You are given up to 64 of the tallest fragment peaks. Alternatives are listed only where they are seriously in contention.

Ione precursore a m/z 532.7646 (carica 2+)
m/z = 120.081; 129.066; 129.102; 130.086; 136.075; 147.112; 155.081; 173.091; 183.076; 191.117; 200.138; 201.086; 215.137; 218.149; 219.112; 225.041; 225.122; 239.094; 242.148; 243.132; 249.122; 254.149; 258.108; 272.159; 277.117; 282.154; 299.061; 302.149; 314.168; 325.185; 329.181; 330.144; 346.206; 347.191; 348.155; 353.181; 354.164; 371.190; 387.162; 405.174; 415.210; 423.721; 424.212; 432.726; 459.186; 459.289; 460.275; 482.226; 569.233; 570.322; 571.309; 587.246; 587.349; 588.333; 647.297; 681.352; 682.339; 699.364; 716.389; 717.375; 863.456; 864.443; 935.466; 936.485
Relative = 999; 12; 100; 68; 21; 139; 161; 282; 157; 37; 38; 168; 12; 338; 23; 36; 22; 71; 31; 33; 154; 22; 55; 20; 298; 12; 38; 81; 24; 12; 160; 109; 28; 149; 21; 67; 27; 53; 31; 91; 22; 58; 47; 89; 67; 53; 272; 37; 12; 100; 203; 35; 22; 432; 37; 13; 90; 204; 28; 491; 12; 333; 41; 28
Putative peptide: EAFEQLQ(+0.98)AK
Probability: 0.98
PTMs: deamidation on Q7; Elemental formula: C47H73N11O17; Theoretical neutral mass: 1063.5186 Da; Precursor mass error: -3.7 ppm; Backbone bonds with an ion: 7 of 8; Protein: Outer kinetochore KNL1 complex subunit ZWINT (ZWINT, O95229); Protein's organism: Homo sapiens; Neutral mass: 1063.515 Da
Interpreted peaks:
120.081 → Imm-F
129.102 → y_1-H2O+
130.086 → y_1-NH3+
147.112 → y_1+
173.091 → a_2+
183.076 → b_2-H2O+
191.117 → int AF-CO
200.138 → y_2-H2O+
201.086 → b_2+
215.137 → int LQ(+0.98)-CO
218.149 → y_2+
219.112 → int AF
242.148 → int QL
243.132 → int LQ(+0.98)
249.122 → int FE-CO
258.108 → int EQ
277.117 → int FE
314.168 → int LQ(+0.98)A
329.181 → y_3-H2O+
330.144 → b_3-H2O+
347.191 → y_3+
348.155 → b_3+
353.181 → int EQL-H2O
371.190 → int EQL
387.162 → int FEQ-H2O
405.174 → int FEQ
423.721 → y_7-H2O++
424.212 → y_7-NH3++
432.726 → y_7++
459.186 → b_4-H2O+
460.275 → y_4+
571.309 → y_5-NH3+
587.246 → b_5-H2O+
588.333 → y_5+
699.364 → y_6-H2O+
717.375 → y_6+
864.443 → y_7+

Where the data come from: Species sampled: Homo sapiens. The sample was digested using trypsin. Frag. method: HCD.